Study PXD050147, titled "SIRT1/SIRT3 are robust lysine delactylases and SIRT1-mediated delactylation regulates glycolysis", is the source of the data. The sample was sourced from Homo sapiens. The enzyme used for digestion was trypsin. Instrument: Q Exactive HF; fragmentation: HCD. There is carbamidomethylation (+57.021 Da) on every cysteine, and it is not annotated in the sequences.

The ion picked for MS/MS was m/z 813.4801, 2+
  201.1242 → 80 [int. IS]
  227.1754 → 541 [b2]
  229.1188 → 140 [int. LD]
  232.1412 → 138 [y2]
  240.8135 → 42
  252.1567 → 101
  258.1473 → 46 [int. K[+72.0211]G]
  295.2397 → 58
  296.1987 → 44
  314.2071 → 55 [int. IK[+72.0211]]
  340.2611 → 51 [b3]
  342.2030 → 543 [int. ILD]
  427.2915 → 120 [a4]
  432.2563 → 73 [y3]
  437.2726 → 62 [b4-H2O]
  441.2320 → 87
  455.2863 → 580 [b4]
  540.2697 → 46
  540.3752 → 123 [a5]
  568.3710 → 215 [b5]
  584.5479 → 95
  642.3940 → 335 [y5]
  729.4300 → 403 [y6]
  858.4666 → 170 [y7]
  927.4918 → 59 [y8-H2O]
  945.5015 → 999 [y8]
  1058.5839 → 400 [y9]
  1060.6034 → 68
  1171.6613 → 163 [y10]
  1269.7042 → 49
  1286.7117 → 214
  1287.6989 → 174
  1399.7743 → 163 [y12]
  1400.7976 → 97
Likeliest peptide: IILDLISESPIK[+72.0211]GR
Reliability: favoured
Measured neutral mass: 1624.946 Da